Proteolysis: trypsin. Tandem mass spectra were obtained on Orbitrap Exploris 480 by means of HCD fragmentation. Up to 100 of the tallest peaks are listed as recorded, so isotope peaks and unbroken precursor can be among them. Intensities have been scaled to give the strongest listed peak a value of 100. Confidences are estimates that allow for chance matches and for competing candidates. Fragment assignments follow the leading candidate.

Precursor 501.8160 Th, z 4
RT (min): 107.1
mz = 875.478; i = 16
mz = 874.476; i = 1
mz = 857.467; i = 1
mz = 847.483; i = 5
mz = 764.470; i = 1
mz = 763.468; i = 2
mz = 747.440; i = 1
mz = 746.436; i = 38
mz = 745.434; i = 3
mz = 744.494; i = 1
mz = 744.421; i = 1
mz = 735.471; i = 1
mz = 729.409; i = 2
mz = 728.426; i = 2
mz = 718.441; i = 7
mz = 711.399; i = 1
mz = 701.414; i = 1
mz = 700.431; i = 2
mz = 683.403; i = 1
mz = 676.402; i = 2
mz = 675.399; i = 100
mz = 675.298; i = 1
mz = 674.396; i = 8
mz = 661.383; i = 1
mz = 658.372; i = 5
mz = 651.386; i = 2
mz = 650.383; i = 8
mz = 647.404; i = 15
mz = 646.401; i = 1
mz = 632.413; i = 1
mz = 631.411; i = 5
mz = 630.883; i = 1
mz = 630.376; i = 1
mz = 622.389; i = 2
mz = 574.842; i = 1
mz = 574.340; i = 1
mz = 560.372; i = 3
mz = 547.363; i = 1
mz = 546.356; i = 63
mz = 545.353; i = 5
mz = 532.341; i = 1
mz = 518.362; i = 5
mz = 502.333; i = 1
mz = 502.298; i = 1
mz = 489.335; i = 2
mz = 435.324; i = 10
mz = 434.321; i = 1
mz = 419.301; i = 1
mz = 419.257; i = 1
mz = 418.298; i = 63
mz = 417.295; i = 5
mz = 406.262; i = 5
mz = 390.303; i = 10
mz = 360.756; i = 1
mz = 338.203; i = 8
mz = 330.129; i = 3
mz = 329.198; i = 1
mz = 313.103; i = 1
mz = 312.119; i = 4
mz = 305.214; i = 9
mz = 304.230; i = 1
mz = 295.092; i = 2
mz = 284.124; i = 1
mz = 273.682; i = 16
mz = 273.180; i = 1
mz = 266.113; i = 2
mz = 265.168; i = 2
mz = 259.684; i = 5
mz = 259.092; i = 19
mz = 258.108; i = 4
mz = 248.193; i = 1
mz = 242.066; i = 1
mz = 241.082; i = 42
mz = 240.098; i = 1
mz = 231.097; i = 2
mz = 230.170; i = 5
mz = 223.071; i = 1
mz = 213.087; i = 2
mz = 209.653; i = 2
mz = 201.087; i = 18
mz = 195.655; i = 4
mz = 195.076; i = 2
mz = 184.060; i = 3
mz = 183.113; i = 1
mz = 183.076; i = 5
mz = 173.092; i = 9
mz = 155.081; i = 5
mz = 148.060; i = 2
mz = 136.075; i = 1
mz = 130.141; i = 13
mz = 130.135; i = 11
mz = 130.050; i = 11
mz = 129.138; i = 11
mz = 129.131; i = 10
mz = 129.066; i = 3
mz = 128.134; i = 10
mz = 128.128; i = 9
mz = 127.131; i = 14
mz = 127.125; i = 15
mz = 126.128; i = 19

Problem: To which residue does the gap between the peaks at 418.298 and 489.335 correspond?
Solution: Measured gap 71.037 versus residue mass 71.037: a match to alanine (A).

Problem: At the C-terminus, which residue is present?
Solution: Lysine, K.

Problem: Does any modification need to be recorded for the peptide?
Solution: Yes (a TMTpro tag on the N-terminus and a TMTpro tag on K13).

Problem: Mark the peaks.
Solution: 126.128: reporter; 127.125: reporter; 127.131: reporter; 128.128: reporter; 128.134: reporter; 129.131: reporter; 129.138: reporter; 130.135: reporter; 130.141: reporter; 305.214: whole tag; 360.756: y3^2+; 390.303: a1; 418.298: b1; 419.301: b1 isotope; 489.335: b2; 560.372: b3; 574.340: y7^2+; 574.842: y7^2+ isotope; 631.411: b4; 632.413: b4 isotope; 744.494: b5

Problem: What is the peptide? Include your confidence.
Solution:
  [+304.2071]-IAAAILNTPDLRK[+304.2071]: highly likely, 95%

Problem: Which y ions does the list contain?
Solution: y3 and y7.

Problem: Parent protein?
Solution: Aspartate aminotransferase, mitochondrial (GOT2, P00505), residues 326 to 338.

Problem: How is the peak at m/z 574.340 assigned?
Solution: The peak at m/z 574.340 is assigned to y7^2+, which represents the last 7 residues (NTPDLRK), charge 2+.

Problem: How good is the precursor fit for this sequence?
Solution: Error in ppm: -2.0 (calculated m/z 501.8170).